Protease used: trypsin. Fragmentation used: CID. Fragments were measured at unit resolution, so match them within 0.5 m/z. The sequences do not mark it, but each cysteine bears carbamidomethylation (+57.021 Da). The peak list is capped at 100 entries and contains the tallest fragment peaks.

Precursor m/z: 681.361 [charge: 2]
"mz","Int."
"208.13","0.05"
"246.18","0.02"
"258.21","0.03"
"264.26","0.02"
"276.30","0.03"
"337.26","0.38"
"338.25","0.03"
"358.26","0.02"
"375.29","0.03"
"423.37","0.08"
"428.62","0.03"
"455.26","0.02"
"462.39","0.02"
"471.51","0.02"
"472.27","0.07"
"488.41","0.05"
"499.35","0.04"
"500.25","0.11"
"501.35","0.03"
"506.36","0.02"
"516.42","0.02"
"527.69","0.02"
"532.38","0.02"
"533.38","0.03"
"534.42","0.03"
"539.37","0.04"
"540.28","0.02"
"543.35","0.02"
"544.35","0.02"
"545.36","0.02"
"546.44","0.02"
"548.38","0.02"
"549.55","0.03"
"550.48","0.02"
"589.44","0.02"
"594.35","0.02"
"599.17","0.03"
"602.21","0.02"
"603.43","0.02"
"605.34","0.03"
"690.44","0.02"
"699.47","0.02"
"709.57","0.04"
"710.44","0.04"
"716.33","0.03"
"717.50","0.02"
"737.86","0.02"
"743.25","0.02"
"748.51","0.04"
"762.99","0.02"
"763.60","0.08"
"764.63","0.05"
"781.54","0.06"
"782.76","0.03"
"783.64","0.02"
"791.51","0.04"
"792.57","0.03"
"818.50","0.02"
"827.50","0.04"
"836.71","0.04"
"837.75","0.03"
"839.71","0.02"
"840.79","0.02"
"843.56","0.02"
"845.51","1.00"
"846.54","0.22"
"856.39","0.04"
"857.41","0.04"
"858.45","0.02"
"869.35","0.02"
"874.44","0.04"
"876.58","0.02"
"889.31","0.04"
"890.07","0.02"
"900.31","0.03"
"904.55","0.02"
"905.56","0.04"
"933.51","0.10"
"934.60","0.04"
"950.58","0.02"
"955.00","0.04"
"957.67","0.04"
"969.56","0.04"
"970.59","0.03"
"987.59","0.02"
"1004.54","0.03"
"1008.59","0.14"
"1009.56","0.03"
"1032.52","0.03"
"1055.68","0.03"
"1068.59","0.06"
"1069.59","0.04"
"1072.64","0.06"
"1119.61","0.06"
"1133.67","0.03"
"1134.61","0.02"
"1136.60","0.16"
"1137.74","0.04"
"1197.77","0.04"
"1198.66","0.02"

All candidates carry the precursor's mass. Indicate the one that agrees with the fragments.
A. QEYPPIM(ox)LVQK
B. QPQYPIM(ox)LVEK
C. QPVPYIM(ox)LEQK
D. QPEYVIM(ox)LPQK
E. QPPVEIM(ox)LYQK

The answer is QPQYPIM(ox)LVEK, option B.

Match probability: 99%
Ion assignments: y7 = 845.51; b3-NH3 = 337.26; y7 13C = 846.54; y9 = 1136.60; y8 = 1008.59; b4-NH3 = 500.25; b9-H2O = 1068.59; y9-NH3 = 1119.61; y4 = 488.41; b2-H2O = 208.13; y9 13C = 1137.74; b7 = 874.44; b4-H2O = 499.35; b6-NH3 = 710.44; b7-H2O = 856.39; b7-NH3 = 857.41; y6 = 748.51; y7-H2O = 827.50; b8-H2O = 969.56; y8 13C = 1009.56; y2-H2O = 258.21; y3 = 375.29; b4-NH3 13C = 501.35; y2 = 276.30; b8 = 987.59; y3-NH3 = 358.26; b7-NH3 13C = 858.45